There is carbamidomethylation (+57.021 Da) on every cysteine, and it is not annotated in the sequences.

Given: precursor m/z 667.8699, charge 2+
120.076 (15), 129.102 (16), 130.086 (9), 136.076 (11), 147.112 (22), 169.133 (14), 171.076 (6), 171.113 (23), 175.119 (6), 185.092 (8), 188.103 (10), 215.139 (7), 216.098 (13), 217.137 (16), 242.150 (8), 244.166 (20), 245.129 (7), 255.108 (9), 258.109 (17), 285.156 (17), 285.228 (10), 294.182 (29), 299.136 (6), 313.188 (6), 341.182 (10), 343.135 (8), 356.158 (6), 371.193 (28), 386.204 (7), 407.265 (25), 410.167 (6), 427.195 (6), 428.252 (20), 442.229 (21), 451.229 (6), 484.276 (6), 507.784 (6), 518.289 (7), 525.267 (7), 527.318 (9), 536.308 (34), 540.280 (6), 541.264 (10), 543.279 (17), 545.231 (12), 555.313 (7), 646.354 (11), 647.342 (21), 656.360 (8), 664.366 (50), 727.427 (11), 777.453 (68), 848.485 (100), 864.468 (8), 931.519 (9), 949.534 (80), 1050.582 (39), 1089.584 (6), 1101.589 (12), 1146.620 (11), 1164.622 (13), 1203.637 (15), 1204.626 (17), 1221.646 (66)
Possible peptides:
  IGNTTAIQELFK (confidence 75%)
  IGNTTAIQEIFK (confidence 25%)
Measured neutral mass: 1333.725 Da
Interpreted peaks under the best match: y1-H2O = 129.102; y1-NH3 = 130.086; y1 = 147.112; b2 = 171.113; int. NT-CO = 188.103; int. NT = 216.098; int. IQ = 242.150; int. QE = 258.109; b3 = 285.156; y2 = 294.182; int. AIQ = 313.188; int. IQE = 371.193; b4 = 386.204; y3 = 407.265; int. AIQE = 442.229; int. IQEL = 484.276; y4 = 536.308; b6-H2O = 540.280; b6-NH3 = 541.264; y5-H2O = 646.354; y5-NH3 = 647.342; y5 = 664.366; y6 = 777.453; y7 = 848.485; y8-H2O = 931.519; y8 = 949.534; y9 = 1050.582; y10-H2O = 1146.620; y10 = 1164.622; y11-H2O = 1203.637; y11-NH3 = 1204.626; y11 = 1221.646

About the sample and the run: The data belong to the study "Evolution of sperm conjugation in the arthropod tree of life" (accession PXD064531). The sample: organism: Cuerna striata; material: spermatostyles (pooled from several males); extract: SDS-PAGE gel slice, in-gel tryptic digest; fraction: gel slice 3. Digestion of the proteins employed trypsin. Spectra were acquired on Orbitrap Fusion Lumos.